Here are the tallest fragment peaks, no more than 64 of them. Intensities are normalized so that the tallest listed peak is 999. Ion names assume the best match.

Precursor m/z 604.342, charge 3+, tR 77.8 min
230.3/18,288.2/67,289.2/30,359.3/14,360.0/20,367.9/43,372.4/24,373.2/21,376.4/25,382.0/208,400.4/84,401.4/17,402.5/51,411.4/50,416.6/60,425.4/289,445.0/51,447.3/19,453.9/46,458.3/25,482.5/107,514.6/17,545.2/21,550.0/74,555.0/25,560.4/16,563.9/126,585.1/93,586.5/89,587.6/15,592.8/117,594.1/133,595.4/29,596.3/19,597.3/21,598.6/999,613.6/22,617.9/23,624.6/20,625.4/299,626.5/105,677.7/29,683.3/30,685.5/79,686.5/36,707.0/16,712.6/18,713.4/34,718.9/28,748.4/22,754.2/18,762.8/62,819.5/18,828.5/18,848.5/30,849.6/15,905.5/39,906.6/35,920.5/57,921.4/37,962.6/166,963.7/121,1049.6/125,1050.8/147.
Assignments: 288.2 is y2 +LR, 458.3 is y4 +AV, 586.5 is y5 +Q, 685.5 is y6 +V, 848.5 is y7 +Y, 905.5 is y8 +G, 962.6 is y9 +G, 1049.6 is y10 +S, 594.1 is y11++ +H, 400.4 is b2 +[+229.1629]-GL, 625.4 is b4 +PQ, 382.0 is b5++ +H, 482.5 is b8++ +SGG, 563.9 is b9++ +Y, 613.6 is b10++ +V, 585.1 is y11-H2O++, 372.4 is a2, 598.6 is precursor-H2O+++, 401.4 is b2 13C, 587.6 is y5 13C, 626.5 is b4 13C, 686.5 is y6 13C, 963.7 is y9 13C
Putative peptide: [+229.1629]-GLPQHSGGYVQAVLR
Match confidence: 99%
Elemental formula: C78[13C]4H132N23[15N]O22
Theoretical neutral mass: 1810.0053 Da
Share of listed intensity explained: 64%
Backbone bonds with an ion: 10 of 14
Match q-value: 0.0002
Neutral mass: 1810.004 Da

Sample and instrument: Sampled organism(s): Paratrimastix pyriformis. Sample details: material: cells; tmt channels: differential centrifugation subcellular fractions (LOPIT). The protease here was trypsin. Spectra were recorded on Orbitrap Fusion using CID fragmentation. Low-resolution MS/MS; allow 0.5 m/z on fragment masses.